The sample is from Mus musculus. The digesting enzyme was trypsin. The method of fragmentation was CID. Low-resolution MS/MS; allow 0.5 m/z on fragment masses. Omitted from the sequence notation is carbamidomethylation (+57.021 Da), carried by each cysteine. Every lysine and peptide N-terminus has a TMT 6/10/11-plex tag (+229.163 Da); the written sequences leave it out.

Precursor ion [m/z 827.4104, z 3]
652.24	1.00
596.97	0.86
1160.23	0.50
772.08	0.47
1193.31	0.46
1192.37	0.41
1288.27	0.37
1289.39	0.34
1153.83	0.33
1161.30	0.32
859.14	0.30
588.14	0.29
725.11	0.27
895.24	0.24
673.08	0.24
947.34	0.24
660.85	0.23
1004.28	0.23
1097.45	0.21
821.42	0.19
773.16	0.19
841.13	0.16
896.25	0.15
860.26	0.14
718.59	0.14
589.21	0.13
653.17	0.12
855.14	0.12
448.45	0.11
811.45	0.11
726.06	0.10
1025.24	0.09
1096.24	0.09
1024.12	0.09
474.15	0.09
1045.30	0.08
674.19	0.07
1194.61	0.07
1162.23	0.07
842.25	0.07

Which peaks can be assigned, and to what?
474.15 y3 +WIR, 588.14 y4 +N, 725.11 y5 +H, 895.24 y7 +GL, 448.45 y7++, 1192.37 y10 +PAE, 596.97 y10++, 660.85 y11++ +Q, 718.59 y12++ +D, 811.45 y13++ +W, 855.14 y14++ +S, 673.08 b4, 772.08 b5 +V, 859.14 b6 +S, 1045.30 b7 +W, 1160.23 b8 +D, 1288.27 b9 +Q, 947.34 b15++, 1153.83 b18++ +NWI, 841.13 b6-H2O, 1004.28 y17++ or b16++, 589.21 y4 isotope, 674.19 b4 isotope, 726.06 y5 isotope, 773.16 b5 isotope, 860.26 b6 isotope, 896.25 y7 isotope, 1161.30 b8 isotope, 1289.39 b9 isotope

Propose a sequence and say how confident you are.
1. ENAEVSWDQPAEGLHNWIR: 99%

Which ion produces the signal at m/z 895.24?
The ion observed at m/z 895.24 is y7. It represents the last 7 residues (GLHNWIR), charge 1+.